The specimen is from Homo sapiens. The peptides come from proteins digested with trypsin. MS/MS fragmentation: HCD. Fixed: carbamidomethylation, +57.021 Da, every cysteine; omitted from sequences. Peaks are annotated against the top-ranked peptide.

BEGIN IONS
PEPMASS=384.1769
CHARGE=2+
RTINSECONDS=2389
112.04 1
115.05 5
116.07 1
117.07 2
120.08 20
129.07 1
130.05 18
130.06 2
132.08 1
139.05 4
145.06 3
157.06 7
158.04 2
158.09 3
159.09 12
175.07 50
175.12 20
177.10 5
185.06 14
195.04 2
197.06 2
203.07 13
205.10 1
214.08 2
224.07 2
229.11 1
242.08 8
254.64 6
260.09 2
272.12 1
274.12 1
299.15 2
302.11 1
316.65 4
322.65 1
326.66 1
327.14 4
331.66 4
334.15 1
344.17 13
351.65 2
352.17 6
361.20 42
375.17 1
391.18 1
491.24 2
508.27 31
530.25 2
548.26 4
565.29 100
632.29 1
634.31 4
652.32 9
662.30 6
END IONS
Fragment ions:
175.12  y1 +R
361.20  y2 +W
508.27  y3 +F
565.29  y4 +G
652.32  y5 +S
326.66  y5++
203.07  b2 +DS
260.09  b3 +G
158.09  y1-NH3
344.17  y2-NH3
491.24  y3-NH3
548.26  y4-NH3
634.31  y5-H2O
185.06  b2-H2O
242.08  b3-H2O
175.07  a2
375.17  parent-H2O++
117.07  internal-SG-CO
145.06  internal-SG
177.10  internal-GF-CO
205.10  internal-GF
334.15  internal-FW
391.18  internal-GFW
120.08  F immonium
159.09  W immonium
Top candidate: DSGFWR [secure, 99%]
Elemental formula: C35H46N10O10
Calculated monoisotopic mass: 766.3398 Da
Explained intensity: 80%
Precursor neutral mass: 766.339 Da
Residues the ladder does not order: none